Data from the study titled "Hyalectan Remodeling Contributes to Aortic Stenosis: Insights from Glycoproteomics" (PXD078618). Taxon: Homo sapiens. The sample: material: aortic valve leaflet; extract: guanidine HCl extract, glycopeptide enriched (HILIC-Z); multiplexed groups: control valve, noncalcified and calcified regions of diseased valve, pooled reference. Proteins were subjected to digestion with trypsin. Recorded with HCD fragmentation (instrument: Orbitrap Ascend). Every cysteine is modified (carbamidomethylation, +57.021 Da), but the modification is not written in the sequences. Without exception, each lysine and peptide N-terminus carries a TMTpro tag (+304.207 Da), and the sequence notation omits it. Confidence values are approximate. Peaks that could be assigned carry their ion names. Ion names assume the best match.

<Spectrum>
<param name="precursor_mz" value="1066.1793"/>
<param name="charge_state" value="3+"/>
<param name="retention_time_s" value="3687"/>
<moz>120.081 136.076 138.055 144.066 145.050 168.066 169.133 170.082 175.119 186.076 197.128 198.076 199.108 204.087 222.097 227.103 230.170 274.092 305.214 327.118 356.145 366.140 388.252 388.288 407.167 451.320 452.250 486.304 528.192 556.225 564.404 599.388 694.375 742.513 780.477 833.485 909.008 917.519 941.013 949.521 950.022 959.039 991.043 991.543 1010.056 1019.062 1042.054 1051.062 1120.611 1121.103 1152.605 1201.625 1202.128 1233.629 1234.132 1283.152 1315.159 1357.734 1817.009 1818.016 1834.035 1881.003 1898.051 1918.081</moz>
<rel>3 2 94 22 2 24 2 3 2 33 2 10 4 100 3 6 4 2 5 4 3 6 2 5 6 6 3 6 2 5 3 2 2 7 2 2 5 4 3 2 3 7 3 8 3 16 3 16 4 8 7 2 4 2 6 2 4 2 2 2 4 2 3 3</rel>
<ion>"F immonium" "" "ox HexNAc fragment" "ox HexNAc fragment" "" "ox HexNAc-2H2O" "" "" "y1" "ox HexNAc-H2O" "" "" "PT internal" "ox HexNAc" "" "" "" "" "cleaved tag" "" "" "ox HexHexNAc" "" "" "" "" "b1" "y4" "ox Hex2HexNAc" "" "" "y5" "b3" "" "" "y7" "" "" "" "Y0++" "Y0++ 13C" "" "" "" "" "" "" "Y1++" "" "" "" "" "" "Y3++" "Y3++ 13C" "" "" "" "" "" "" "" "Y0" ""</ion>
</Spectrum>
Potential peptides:
- M(+15.99)IEN(+1298.48)GSLSFLPTLR	90%
PTMs: oxidation on M1 and an N-glycan of composition HexNAc4Hex3 on N4
Monoisotopic mass: 3195.5063 Da
Precursor error: +3.0 ppm
Explained intensity: 66%
Backbone bonds with an ion: 6 of 13
Taxon: Homo sapiens
Residues the ladder does not order: I2-E3, N4-L7, S8-F9, P11-L13